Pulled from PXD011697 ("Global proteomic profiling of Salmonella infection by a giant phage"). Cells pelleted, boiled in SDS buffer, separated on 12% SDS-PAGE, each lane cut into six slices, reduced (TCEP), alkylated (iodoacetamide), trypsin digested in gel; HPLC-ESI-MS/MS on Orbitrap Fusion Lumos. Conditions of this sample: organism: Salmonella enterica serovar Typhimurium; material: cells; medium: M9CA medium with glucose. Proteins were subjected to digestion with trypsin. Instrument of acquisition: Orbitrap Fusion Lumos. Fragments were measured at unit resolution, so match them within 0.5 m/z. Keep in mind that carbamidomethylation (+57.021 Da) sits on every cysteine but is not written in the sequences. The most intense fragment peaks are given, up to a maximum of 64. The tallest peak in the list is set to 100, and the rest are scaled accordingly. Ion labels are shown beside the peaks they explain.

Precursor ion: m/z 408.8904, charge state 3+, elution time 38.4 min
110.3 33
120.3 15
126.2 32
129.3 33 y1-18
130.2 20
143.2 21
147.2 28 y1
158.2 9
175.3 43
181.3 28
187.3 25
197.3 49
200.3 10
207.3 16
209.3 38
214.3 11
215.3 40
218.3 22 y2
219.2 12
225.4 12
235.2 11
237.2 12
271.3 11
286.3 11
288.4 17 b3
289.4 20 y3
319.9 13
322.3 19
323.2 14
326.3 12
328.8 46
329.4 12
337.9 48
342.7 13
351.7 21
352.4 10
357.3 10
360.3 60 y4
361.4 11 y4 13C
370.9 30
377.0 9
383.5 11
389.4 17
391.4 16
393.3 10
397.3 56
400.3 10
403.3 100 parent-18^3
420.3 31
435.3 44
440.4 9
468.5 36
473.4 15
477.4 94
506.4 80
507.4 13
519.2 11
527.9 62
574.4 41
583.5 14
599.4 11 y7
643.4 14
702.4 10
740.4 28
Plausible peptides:
1) ESAPVAAPAAAAAK 99%
PTMs: none; Formula: C53H89N15O18; Calculated monoisotopic mass: 1223.6510 Da; Mass error: -1.3 ppm; Explained intensity: 18%; Precursor neutral mass: 1223.649 Da; Stretches of unproven order: E1-A3, P4-A7, P8-A10